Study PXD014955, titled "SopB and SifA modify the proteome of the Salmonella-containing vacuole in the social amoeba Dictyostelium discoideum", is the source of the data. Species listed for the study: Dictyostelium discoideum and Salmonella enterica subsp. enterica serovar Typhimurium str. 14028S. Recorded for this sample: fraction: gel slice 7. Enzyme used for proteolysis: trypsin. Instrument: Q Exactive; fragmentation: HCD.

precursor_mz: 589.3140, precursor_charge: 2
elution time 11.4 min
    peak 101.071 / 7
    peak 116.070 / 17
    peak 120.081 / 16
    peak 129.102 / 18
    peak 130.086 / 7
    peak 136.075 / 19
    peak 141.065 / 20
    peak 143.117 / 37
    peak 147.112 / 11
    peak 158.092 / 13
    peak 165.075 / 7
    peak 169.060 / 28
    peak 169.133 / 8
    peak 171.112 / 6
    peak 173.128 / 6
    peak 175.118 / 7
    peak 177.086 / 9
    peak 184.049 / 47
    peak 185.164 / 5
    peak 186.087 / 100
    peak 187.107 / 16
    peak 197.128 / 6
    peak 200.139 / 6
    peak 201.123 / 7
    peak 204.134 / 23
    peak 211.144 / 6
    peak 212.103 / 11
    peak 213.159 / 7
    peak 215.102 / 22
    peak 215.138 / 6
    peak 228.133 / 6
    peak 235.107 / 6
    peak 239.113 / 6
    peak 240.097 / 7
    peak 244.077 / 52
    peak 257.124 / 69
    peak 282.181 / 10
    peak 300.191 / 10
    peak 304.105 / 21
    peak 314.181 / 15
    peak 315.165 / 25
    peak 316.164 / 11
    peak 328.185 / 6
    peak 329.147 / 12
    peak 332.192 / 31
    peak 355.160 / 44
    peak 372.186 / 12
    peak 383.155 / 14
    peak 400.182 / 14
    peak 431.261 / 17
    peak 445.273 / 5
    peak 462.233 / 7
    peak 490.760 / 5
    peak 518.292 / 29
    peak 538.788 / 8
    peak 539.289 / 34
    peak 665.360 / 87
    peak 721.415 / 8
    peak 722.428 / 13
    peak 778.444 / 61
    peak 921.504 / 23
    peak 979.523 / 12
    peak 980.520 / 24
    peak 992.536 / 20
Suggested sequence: ANAE(me)IFSVQGK (good, 90%)
Modified residues: methylation on E4; Elemental formula: C52H84N14O17; Precursor mass error: -0.4 ppm; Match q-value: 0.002; Protein match: Probable malate dehydrogenase 2, mitochondrial (mdhB, Q54D04); Position in protein: 124-134; Organism: Dictyostelium discoideum; Measured neutral mass: 1176.613 Da; Residues the ladder does not order: A1-N2
Matched peaks: 147.112 -> y1, 204.134 -> y2, 332.192 -> y3, 431.261 -> y4, 518.292 -> y5, 665.360 -> y6, 778.444 -> y7, 921.504 -> y8, 992.536 -> y9, 186.087 -> b2, 257.124 -> b3, 400.182 -> b4, 129.102 -> y1-H2O, 130.086 -> y1-NH3, 187.107 -> y2-NH3, 314.181 -> y3-H2O, 315.165 -> y3-NH3, 169.060 -> b2-NH3, 239.113 -> b3-H2O, 240.097 -> b3-NH3, 383.155 -> b4-NH3, 158.092 -> a2, 372.186 -> a4, 200.139 -> internal-VQ-CO, 215.102 -> internal-AE(me), 228.133 -> internal-VQ, 235.107 -> internal-FS, 328.185 -> internal-AE(me)I, 329.147 -> internal-NAE(me), 462.233 -> internal-FSVQ, 101.071 -> imm Q, 120.081 -> imm F